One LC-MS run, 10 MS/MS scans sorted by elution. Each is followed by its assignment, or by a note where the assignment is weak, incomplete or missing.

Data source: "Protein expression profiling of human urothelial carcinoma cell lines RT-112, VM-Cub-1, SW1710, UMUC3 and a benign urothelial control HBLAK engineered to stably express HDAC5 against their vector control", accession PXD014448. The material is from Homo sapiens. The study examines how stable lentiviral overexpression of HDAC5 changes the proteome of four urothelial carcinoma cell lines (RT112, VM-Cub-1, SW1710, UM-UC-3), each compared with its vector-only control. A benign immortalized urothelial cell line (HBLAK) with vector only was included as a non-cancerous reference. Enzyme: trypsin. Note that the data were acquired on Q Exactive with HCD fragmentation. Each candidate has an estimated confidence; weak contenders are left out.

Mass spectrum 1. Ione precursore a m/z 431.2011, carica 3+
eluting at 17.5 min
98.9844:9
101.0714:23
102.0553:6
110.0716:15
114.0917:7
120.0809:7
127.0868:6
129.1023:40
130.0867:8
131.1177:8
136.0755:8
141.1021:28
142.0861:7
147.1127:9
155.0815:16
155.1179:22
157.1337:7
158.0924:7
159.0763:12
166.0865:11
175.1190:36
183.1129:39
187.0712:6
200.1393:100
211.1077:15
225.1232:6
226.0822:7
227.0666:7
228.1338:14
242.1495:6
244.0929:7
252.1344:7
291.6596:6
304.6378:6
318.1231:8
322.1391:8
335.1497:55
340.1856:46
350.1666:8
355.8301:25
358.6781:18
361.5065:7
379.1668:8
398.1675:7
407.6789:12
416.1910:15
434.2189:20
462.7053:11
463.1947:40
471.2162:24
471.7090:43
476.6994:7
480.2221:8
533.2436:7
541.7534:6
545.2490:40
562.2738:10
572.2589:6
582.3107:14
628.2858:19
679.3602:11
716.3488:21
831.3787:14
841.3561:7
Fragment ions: y1 +K (147.1127), y7^2+ (434.2189), b6 (716.3488), b6^2+ (358.6781), b7 +D (831.3787), b7^2+ (416.1910), b8^2+ +Q (480.2221), y1-NH3 (130.0867), y9-NH3^2+ (545.2490), b6-NH3^2+ (350.1666), b7-NH3^2+ (407.6789), b8-H2O^2+ (471.2162), b8-NH3^2+ (471.7090), a2 (158.0924), immonium Q (101.0714), immonium Y (136.0755)
Candidate: NAE(-h2o)QYKDQADK - 0.55; else NAEQYKD(-h2o)QADK - 0.10; else another sequence or form - 0.35
Localization is not certain.

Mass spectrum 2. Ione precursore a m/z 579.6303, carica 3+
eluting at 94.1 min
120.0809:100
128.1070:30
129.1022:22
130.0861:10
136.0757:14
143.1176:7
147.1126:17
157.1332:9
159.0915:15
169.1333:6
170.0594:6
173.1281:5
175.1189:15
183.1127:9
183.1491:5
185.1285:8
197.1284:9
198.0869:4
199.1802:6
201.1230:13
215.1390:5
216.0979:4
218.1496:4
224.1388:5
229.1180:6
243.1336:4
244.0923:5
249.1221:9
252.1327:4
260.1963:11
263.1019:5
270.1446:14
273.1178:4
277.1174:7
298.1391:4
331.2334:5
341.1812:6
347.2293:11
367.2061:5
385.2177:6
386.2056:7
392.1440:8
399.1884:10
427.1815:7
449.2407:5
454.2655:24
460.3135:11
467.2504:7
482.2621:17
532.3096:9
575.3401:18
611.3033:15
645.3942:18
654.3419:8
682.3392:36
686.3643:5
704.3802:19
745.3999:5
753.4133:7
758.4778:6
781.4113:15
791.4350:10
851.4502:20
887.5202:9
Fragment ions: y1 +K (147.1126), y2 +L (260.1963), y3 +S (347.2293), y4 +L (460.3135), y5 +D (575.3401), y6 +E (704.3802), y7 +F (851.4502), b2 +(cam)-AD (244.0923), y1-H2O (129.1022), y1-NH3 (130.0861), y6-H2O (686.3643), y8-NH3^2+ (467.2504), a2 (216.0979), int. FED (392.1440), immonium F (120.0809)
Candidate: (cam)-ADMVIEAVFEDLSLK - 0.70; else another sequence or form - 0.30

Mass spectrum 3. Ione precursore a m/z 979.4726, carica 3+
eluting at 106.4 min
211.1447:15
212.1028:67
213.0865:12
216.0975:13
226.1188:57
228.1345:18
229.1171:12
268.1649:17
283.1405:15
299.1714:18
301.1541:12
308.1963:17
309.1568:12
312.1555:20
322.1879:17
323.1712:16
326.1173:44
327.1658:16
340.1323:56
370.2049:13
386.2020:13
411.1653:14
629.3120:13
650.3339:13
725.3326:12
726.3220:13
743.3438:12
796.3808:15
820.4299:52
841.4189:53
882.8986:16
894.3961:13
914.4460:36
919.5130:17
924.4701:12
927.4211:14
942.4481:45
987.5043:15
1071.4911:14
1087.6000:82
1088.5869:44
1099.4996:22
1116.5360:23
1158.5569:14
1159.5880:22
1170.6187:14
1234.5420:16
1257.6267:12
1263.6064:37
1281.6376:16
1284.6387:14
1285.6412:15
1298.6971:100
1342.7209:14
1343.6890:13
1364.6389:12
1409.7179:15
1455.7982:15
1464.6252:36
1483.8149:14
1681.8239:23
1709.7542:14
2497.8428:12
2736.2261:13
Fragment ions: y2 +FR (322.1879), y3^2+ +E (226.1188), y7 (942.4481), y8 +E (1071.4911), y9 +Y (1234.5420), y11 +TE (1464.6252), b2 +EV (229.1171), b3-H2O (312.1555), b16-H2O (1681.8239)
Candidate: EVTLAVENELQGSVTEYEFSQEEFR with an M+3 precursor - 0.70; else EVTLAVEN(deam)ELQGSVTEYEFSQEEFR with an M+2 precursor - 0.10; else another sequence or form - 0.20
The 1 Da shift has two readings: isotope or deamidation.

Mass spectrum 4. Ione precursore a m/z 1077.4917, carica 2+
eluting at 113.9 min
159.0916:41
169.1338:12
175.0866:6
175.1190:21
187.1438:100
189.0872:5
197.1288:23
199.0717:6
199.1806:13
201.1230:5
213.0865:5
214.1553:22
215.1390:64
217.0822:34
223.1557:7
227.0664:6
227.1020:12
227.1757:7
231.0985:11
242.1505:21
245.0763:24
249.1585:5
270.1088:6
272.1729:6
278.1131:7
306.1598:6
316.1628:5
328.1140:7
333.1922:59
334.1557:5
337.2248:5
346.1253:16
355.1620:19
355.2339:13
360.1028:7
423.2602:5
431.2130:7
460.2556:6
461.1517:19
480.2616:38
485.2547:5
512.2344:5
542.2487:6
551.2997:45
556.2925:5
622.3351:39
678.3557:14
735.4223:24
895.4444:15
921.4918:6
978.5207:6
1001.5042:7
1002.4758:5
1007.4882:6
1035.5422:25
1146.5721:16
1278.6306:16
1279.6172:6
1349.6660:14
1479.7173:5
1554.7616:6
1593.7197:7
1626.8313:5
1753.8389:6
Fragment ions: y2 +WK (333.1922), y3 +F (480.2616), y4 +A (551.2997), y5 +A (622.3351), y6 +L (735.4223), y7 +W (921.4918), y8 +G (978.5207), y9 +G (1035.5422), y11 +DQ (1278.6306), y12 +A (1349.6660), b2 +TL (215.1390), b4 +TD (431.2130), y2-NH3 (316.1628), y10-NH3 (1146.5721), b2-H2O (197.1288), b5-H2O (542.2487), a2 (187.1438), int. TD-CO (189.0872), int. TD-H2O (199.0717), int. TD (217.0822), int. DE-H2O (227.0664), int. DE (245.0763), int. FW-CO (306.1598), int. TDE-H2O (328.1140), int. FW (334.1557), int. TDE (346.1253), int. DED (360.1028), int. TDED (461.1517), immonium W (159.0916)
Candidate: TLTDEDEADQGGWLAAFWK with an M+1 precursor - 0.90
Source protein: RNA cytidine acetyltransferase (NAT10, Q9H0A0); Location: 751-769; Protein's organism: Homo sapiens

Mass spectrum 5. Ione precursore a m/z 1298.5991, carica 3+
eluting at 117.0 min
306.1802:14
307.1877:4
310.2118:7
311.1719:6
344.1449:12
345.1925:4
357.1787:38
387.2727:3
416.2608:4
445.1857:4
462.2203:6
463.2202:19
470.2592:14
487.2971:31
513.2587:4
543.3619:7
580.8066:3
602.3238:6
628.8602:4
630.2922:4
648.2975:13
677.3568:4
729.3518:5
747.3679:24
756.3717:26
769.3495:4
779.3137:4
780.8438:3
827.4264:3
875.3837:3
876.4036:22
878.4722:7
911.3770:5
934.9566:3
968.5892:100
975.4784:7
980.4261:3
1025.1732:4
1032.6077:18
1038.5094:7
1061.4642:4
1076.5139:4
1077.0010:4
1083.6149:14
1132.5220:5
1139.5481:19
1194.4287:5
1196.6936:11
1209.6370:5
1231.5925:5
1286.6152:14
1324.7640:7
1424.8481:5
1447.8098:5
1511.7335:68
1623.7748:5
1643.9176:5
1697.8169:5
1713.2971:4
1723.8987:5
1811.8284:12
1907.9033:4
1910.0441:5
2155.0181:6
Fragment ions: y4 (416.2608), y5 +A (487.2971), y6 +D (602.3238), y8 +YL (878.4722), y9 +C(cam) (1038.5094), y10 +T (1139.5481), y11 +F (1286.6152), y14 +PGA (1511.7335), y14^2+ (756.3717), y17 +DGQ (1811.8284), b3 +(cam)-IYE (463.2202), b5 +GQ (648.2975), b6 +V (747.3679), b7 +E (876.4036), b8 +V (975.4784), b9 +T (1076.5139), y18-NH3 (1907.9033), b5-H2O (630.2922), b6-H2O (729.3518), a2 (306.1802), int. QVE (357.1787)
Candidate: (cam)-IYEGQVEVTGDEYNVESIDGQPGAFTC(cam)YLDAGLAR - 0.40; else another sequence or form - 0.60

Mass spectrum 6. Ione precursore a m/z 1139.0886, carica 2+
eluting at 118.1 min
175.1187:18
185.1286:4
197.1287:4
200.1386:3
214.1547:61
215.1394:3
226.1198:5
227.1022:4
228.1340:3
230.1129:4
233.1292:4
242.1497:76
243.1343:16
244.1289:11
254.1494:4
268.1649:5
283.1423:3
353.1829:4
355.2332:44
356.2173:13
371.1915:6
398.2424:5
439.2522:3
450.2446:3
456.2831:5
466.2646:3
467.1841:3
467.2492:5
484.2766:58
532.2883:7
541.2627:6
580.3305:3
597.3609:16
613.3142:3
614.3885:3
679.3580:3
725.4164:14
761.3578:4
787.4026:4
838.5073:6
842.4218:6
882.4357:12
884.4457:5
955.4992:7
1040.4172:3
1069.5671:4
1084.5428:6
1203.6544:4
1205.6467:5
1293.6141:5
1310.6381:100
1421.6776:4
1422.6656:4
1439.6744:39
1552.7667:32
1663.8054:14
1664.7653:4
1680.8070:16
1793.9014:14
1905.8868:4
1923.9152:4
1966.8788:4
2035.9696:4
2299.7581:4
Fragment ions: y1 +R (175.1187), y3 +FQ (450.2446), y5 +QT (679.3580), y6 +Y (842.4218), y7 +L (955.4992), y8 +E (1084.5428), y10 +PE (1310.6381), y11 +E (1439.6744), y12 +L (1552.7667), y13 +Q (1680.8070), y14 +L (1793.9014), b2 +(cam)-AL (242.1497), b3 +L (355.2332), b4 +E (484.2766), b5 +L (597.3609), b6 +Q (725.4164), b7 +L (838.5073), y10-NH3 (1293.6141), y11-H2O (1421.6776), y11-NH3 (1422.6656), y13-NH3 (1663.8054), b4-H2O (466.2646), a2 (214.1547), a4 (456.2831), int. LE-CO (215.1394), int. EP (227.1022), int. QT (230.1129), int. LE (243.1343), int. ELQ-H2O (353.1829), int. LLE (356.2173), int. ELQ (371.1915)
Candidate: (cam)-ALLELQLEPEELYQTFQR - 0.70; else another sequence or form - 0.30

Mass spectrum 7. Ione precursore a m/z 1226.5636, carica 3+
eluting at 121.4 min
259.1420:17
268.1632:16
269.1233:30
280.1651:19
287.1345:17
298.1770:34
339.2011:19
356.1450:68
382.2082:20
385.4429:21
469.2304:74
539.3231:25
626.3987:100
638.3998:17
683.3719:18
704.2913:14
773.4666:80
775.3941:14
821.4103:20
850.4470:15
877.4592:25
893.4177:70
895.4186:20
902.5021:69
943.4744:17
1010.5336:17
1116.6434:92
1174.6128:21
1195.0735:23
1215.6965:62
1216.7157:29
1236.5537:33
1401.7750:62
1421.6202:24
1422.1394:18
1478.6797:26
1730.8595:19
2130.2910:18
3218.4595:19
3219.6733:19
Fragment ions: y5 (626.3987), y6 +F (773.4666), y7 +E (902.5021), y9 +TL (1116.6434), y10 +V (1215.6965), y11 +W (1401.7750), y15-NH3^2+ (877.4592), int. PQL (339.2011)
Candidate: HLFDQDEETC(cam)WN(deam)SDQGPSQWVTLEFPQLIR with an M+1 precursor - 0.25; else HLFDQDEETC(cam)WNSDQGPSQWVTLEFPQLIR with an M+2 precursor - 0.20; else HLFDQDEETC(cam)WNSDQ(deam)GPSQWVTLEFPQLIR with an M+1 precursor - 0.05; else HLFDQ(deam)DEETC(cam)WNSDQGPSQWVTLEFPQLIR with an M+1 precursor - 0.05; else another sequence or form - 0.45
The 1 Da shift has two readings: isotope or deamidation.

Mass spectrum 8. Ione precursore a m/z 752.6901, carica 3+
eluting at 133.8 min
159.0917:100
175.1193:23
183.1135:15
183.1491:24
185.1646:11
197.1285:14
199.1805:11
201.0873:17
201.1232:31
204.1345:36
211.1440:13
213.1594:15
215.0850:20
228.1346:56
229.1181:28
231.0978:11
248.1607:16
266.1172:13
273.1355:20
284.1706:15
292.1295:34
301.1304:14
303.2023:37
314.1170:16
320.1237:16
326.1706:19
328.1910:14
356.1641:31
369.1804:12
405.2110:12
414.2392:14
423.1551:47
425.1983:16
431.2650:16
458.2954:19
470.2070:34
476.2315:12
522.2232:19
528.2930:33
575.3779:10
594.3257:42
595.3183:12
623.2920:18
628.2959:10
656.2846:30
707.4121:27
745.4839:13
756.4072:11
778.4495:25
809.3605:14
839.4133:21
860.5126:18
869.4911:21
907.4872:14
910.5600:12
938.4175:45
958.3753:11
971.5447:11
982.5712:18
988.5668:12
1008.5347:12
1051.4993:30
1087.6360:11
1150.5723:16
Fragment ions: y2 +GK (204.1345), y3 +V (303.2023), y4 +Q (431.2650), y5 +Y (594.3257), y6 +L (707.4121), y7 +A (778.4495), y8 +E (907.4872), y9 +T (1008.5347), b3 +C(pyrocam)VL (356.1641), b4 +N (470.2070), b5 +W (656.2846), y4-NH3 (414.2392), b8-NH3 (958.3753), a2 (215.0850), a5 (628.2959), int. FGD (320.1237), int. LYQ (405.2110), immonium W (159.0917)
Candidate: C(pyrocam)VLNWFGDWSTEALYQVGK - 0.70; else another sequence or form - 0.30

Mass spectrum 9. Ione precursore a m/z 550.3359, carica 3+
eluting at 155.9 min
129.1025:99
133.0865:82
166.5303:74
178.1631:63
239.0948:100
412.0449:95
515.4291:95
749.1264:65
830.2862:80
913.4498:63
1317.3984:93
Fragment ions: -
Candidate: unassigned

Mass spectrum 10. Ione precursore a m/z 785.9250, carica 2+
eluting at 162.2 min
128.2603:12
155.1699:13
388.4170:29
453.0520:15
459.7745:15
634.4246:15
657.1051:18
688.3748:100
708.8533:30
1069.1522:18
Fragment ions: y5 (688.3748)
Candidate: IHARSMSVERDIR with an M+1 precursor - 0.30; else another sequence or form - 0.70